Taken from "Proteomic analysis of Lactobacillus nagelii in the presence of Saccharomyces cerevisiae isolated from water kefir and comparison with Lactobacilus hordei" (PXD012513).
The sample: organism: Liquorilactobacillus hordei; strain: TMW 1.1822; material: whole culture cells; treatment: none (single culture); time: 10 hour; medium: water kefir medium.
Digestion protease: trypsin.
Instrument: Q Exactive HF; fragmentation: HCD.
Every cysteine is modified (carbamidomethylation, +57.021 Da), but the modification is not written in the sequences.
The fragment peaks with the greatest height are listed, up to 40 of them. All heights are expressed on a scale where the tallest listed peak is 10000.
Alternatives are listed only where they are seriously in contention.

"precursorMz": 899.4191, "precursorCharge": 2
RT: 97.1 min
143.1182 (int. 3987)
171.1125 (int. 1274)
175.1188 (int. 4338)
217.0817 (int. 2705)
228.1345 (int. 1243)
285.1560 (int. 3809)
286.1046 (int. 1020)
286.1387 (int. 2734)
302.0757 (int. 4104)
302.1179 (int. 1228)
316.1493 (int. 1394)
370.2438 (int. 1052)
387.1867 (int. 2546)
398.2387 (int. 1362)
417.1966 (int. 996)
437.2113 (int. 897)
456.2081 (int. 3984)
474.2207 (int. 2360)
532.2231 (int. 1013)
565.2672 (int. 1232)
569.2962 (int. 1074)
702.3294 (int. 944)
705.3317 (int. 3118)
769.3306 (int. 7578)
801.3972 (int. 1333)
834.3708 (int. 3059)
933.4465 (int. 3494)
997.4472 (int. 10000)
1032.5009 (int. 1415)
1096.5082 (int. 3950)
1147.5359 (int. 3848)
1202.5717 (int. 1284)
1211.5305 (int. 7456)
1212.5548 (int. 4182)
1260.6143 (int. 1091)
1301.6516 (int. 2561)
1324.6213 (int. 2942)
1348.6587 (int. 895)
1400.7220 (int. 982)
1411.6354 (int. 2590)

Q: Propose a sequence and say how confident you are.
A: GIDTSLDVVEGM[Oxidation]QFDR
Certainty: 0.99

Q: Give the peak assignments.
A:
143.1182 → a2
171.1125 → b2
175.1188 → y1
217.0817 → int. DT
286.1387 → b3
316.1493 → int. SLD
387.1867 → b4
417.1966 → int. IDTS
437.2113 → y3
456.2081 → b5-H2O
474.2207 → b5
565.2672 → y4
569.2962 → b6-H2O
702.3294 → b7
705.3317 → y6-CH4SO
769.3306 → y6
801.3972 → b8
834.3708 → y7-CH4SO
933.4465 → y8-CH4SO
997.4472 → y8
1096.5082 → y9
1147.5359 → y10-CH4SO
1211.5305 → y10
1260.6143 → y11-CH4SO
1324.6213 → y11
1411.6354 → y12

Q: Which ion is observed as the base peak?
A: m/z 997.4472: y8, the last 8 residues (VEGMQFDR), charge 1+.

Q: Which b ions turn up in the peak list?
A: b2, b3, b4, b5, b7 and b8.

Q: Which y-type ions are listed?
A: y1, y3, y4, y6, y8, y9, y10, y11 and y12.

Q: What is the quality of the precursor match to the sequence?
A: From the calculated m/z, 899.4198, an error of -0.8 ppm follows.